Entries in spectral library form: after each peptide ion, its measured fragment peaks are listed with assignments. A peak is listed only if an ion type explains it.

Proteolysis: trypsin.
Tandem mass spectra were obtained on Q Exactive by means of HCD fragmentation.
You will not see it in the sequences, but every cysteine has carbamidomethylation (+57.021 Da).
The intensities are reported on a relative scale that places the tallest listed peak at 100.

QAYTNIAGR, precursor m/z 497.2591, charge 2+
74.061 16 T immonium
84.045 19 Q-NH3 immonium
86.097 62 L/I immonium
101.071 24 a1
136.075 74 Y immonium
172.108 18 a2
175.119 23 y1
182.092 34 b2-H2O
183.076 7 b2-NH3
200.103 16 b2
216.097 8 int(TN)
232.140 17 y2
303.177 40 y3
346.138 10 b3-NH3
416.261 22 y4
488.253 100 precursor-H2O^2+
530.303 35 y5
631.354 35 y6
794.414 46 y7
865.449 8 y8
Est. probability: 99%

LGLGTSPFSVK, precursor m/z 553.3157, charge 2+
84.081 7 K-NH3 immonium
86.097 100 L/I immonium
120.081 15 F immonium
129.102 18 y1-H2O
130.086 3 y1-NH3
143.118 11 a2
147.113 6 y1
159.076 3 int(GT)
171.113 14 b2
228.134 4 int(GLG)
402.715 2 y8-H2O^2+
459.258 4 y9-H2O^2+
577.334 7 y5
664.368 6 y6
765.413 5 y7
804.430 4 y8-H2O
822.436 22 y8
935.522 4 y9
992.539 9 y10
Est. probability: 99%

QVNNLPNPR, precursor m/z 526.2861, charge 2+
84.045 18 Q-NH3 immonium
86.097 32 L/I immonium
87.056 5 N immonium
101.071 14 a1
175.119 15 y1
200.139 36 a2
210.124 14 b2-H2O
211.107 8 b2-NH3
228.133 14 b2
229.093 10 int(NN)
255.144 8 y2-NH3
272.172 41 y2
324.164 3 b3-H2O
325.149 7 b3-NH3
342.176 6 b3
386.211 6 y3
439.194 16 b4-NH3
483.266 100 y4
517.280 63 precursor-H2O^2+
552.279 14 b5-NH3
596.351 12 y5
710.398 12 y6
824.435 55 y7
Est. probability: 99%